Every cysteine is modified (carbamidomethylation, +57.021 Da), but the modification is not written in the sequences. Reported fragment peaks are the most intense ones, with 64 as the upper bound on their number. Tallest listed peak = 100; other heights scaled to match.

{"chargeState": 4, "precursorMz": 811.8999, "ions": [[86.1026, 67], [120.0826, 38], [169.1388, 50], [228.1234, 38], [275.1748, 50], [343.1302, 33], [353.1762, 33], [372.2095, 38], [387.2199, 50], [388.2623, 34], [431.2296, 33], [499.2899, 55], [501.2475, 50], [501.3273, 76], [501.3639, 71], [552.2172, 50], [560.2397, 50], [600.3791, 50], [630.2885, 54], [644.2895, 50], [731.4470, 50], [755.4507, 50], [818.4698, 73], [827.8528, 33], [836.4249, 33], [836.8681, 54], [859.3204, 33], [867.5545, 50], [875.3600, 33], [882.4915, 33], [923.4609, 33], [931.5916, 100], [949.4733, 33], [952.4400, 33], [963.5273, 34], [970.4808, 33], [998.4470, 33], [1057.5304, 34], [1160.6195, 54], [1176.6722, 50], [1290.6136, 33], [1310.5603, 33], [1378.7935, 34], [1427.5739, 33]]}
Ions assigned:
F immonium 120.0826
y3 275.1748
y4 388.2623
b5 630.2885
y8 818.4698
b14-H2O^2+ 827.8528
b14^2+ 836.8681
y12 1176.6722
Leading candidate: ILCQDNPSHNVFCSPVSISSALAM[+15.9949]VLLGAK - 60%

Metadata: Sampled organism(s): Homo sapiens. Proteins were cut into peptides with trypsin. Acquired on TripleTOF 5600.